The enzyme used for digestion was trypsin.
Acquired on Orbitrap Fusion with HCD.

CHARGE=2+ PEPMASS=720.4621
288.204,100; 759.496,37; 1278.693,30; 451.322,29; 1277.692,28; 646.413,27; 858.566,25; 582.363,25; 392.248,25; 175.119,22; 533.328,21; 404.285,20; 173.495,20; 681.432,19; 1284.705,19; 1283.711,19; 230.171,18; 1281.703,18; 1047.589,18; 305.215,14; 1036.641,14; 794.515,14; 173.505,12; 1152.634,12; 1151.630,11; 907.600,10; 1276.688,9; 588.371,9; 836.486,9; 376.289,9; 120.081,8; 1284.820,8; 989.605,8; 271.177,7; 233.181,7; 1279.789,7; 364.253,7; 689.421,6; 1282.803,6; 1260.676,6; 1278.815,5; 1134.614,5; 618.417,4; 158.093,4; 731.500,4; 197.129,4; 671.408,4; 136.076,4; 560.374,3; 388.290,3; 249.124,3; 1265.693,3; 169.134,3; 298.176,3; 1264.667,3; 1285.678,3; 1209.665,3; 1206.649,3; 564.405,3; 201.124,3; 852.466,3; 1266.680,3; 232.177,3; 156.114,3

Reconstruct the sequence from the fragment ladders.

The precursor sits at m/z 720.4621 with charge 2+, so the neutral mass is 1438.910 Da.

Take water plus a proton (19.018) as the start and read the y series from the C-terminus:
y1 451.322: +432.304 = K(+304.21)
y2 582.363: +131.041 = M
y3 681.432: +99.069 = V
y4 794.515: +113.083 = L/I
y5 907.600: +113.085 = L/I
y6 1036.641: +129.041 = E
From the last y ion up to MH+: 403.28 = V with the terminal +304.21

b ions, from the N-terminus, starting at a proton (1.007):
b1 404.285: +403.278 = V with the terminal +304.21
b2 533.328: +129.043 = E
b3 646.413: +113.085 = L/I
b4 759.496: +113.083 = L/I
b5 858.566: +99.070 = V
b6 989.605: +131.039 = M
Going from the last b ion to the whole peptide (MH+ minus water): 432.30 = K(+304.21)

Result: [TMTpro]-VELLVMK[TMTpro], 1438.908 Da (calculated). Caveat: nothing in these steps tells L from I.

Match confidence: 99%
Peak annotations: 451.322 y1, 582.363 y2, 681.432 y3, 794.515 y4, 907.600 y5, 1036.641 y6, 404.285 b1, 533.328 b2, 646.413 b3, 759.496 b4, 858.566 b5, 989.605 b6, 376.289 a1, 618.417 a3, 731.500 a4, 305.215 intact tag
Apparently also in the isolation window: [TMTpro]-SPVTFLSDLR, charge 2, m/z 719.92; its peaks: 175.119 y1, 288.204 y2, 588.371 b3, 689.421 b4, 836.486 b5, 1047.589 y9, 1151.630 b8